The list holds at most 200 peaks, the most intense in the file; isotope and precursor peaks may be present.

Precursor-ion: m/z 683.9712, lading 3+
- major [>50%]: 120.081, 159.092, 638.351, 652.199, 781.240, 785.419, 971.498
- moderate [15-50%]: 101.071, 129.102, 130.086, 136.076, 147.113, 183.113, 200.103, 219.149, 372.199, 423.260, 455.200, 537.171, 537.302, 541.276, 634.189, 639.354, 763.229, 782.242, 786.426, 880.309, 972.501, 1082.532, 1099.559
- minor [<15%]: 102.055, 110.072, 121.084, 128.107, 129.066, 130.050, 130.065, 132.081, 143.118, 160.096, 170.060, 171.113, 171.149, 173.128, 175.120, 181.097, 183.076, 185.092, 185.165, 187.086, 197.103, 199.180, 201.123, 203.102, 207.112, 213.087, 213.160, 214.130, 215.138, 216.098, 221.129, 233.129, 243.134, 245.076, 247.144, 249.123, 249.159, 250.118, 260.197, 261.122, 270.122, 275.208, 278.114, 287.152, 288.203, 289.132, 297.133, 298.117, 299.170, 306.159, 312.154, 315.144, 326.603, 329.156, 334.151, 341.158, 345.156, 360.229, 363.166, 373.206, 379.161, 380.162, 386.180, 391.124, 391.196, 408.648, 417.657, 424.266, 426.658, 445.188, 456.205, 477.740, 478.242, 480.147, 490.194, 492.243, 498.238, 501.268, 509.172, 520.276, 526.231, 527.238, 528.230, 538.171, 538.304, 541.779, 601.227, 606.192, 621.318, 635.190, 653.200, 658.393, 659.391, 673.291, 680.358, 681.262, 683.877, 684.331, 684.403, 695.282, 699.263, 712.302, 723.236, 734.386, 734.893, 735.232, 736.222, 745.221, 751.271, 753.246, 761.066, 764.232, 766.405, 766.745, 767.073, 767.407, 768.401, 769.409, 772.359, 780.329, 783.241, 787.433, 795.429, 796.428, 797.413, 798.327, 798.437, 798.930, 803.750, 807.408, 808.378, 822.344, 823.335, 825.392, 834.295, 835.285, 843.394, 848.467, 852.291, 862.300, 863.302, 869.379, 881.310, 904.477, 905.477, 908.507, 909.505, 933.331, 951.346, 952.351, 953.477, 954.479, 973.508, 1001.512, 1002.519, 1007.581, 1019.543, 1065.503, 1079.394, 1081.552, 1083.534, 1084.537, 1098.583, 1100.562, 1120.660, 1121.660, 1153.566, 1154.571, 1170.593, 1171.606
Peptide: GRDC(triox)GDEVAQWFTNYLK, probability 90%
Modifications: trioxidation on C4
Calculated mass: 2048.8898 Da
Precursor error: +1.0 ppm
Share of listed intensity explained: 67%
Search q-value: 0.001
Protein match: Mitochondrial amidoxime reducing component 2 (Mtarc2, Q922Q1)
Protein positions: 157-173
Residues whose order the peaks leave open: G1-R2
Matched peaks:
101.071  immonium Q
102.055  immonium E
120.081  immonium F
121.084  immonium F isotope
129.102  y1-H2O
130.086  y1-NH3
136.076  immonium Y
143.118  internal VA-CO
147.113  y1
159.092  immonium W
160.096  immonium W isotope
171.113  internal VA
197.103  b2-NH3
200.103  internal AQ
214.130  b2
216.098  internal TN
221.129  internal FT-CO
245.076  internal DE
249.123  internal FT
250.118  internal NY-CO
260.197  y2
278.114  internal NY
287.152  internal QW-CO
299.170  internal VAQ
315.144  internal QW
326.603  b6++
329.156  b3
345.156  internal FTN-H2O
363.166  internal FTN
379.161  internal TNY
380.162  internal TNY isotope
386.180  internal AQW
391.124  b7++
391.196  internal NYL
423.260  y3
424.266  y3 isotope
477.740  y7-NH3++
478.242  y7-NH3++ isotope
480.147  b4
492.243  internal TNYL
520.276  y4-NH3
526.231  internal FTNY
527.238  internal FTNY isotope
537.171  b5
537.302  y4
538.171  b5 isotope
538.304  y4 isotope
541.276  y8-H2O++
541.779  y8-H2O++ isotope
621.318  y5-NH3
634.189  b6-H2O
635.190  b6-H2O isotope
638.351  y5
639.354  y5 isotope
652.199  b6
653.200  b6 isotope
753.246  a7
763.229  b7-H2O
764.232  b7-H2O isotope
781.240  b7
782.242  b7 isotope
783.241  b7 2nd isotope
785.419  y6
786.426  y6 isotope
787.433  y6 2nd isotope
862.300  b8-H2O
863.302  b8-H2O isotope
880.309  b8
881.310  b8 isotope
933.331  b9-H2O
951.346  b9
952.351  b9 isotope
954.479  y7-NH3
971.498  y7
972.501  y7 isotope
973.508  y7 2nd isotope
1081.552  y8-H2O
1082.532  y8-NH3
1083.534  y8-NH3 isotope
1084.537  y8-NH3 2nd isotope
1099.559  y8
1100.562  y8 isotope
1153.566  y9-NH3
1154.571  y9-NH3 isotope
1170.593  y9
1171.606  y9 isotope

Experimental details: The material is from Mus musculus. Sample details: genotype: wild type; material: intestine; extract: integral membrane fraction (carbonate-extracted); time: adult. Digestion protease: trypsin.